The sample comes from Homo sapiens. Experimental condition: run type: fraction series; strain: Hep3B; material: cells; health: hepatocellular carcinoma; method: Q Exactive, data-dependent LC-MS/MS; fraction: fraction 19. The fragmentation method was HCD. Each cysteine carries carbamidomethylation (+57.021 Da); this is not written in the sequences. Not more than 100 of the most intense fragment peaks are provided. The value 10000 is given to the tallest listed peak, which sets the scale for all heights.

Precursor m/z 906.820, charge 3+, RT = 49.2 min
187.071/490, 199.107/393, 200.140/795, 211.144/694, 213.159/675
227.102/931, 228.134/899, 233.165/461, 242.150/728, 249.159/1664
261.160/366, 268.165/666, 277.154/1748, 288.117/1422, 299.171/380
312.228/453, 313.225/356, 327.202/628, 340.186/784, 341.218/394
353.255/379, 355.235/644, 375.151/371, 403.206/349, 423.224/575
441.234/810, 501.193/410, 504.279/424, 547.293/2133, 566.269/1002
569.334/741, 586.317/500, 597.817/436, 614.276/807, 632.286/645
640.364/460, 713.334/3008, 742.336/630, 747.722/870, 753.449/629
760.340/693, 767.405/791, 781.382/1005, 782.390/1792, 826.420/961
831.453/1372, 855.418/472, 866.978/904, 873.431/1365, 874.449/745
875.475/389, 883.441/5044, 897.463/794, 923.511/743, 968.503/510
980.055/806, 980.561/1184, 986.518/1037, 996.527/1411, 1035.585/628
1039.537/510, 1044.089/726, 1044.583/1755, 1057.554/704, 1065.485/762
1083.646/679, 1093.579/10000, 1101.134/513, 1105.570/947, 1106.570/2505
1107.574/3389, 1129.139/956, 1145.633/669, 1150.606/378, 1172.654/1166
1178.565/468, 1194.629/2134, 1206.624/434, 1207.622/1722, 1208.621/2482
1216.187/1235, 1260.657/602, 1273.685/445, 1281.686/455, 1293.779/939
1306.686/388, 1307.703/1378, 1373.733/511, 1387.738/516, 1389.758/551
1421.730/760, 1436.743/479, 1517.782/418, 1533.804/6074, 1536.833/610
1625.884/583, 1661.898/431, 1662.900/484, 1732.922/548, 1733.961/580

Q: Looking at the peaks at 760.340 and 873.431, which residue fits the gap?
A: The peaks are 113.091 apart, matching leucine or isoleucine (L/I) with residue mass 113.084.

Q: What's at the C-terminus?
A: That is arginine (R).

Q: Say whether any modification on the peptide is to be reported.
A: No modifications to list.

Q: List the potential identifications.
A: TGESSGLQLLAKPELTPLGIFYNNR (99%)

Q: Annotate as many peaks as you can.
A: y3 (403.206), y4 (566.269), y5 (713.334), y6 (826.420), y7 (883.441), y8 (996.527), y9 (1093.579), y9^2 (547.293), y10 (1194.629), y10^2 (597.817), y11 (1307.703), y12 (1436.743), y13 (1533.804), y13^2 (767.405), y14 (1661.898), y14^2 (831.453), y15 (1732.922), y15^2 (866.978), y16^2 (923.511), y17^2 (980.055), y18^2 (1044.089), y20^2 (1129.139), y21^2 (1172.654), b3 (288.117), b4 (375.151), b7 (632.286), b8 (760.340), b9 (873.431), b10 (986.518), b11 (1057.554), b16 (1625.884), y18-17^2 (1035.585), b6-18 (501.193), b7-18 (614.276), b8-18 (742.336), b9-18 (855.418), b10-18 (968.503), b11-18 (1039.537), GE internal (187.071), TP internal (199.107), AK internal (200.140), PL internal (211.144), PE internal (227.102), IF-28 internal (233.165), LQ internal (242.150), IF internal (261.160), PLG internal (268.165), GLQ internal (299.171), LAK internal (313.225), PEL internal (340.186), LQL internal (355.235), PELT internal (441.234), y17^2 M+1 (980.561), y14 M+1 (1662.900)
Likely interfering peptide: VLVLNQTGITWAEVLR/2 at m/z 906.52, with b2 (213.159), b3 (312.228), y9 (1044.583), y10 (1145.633), y11 (1273.685), y12 (1387.738)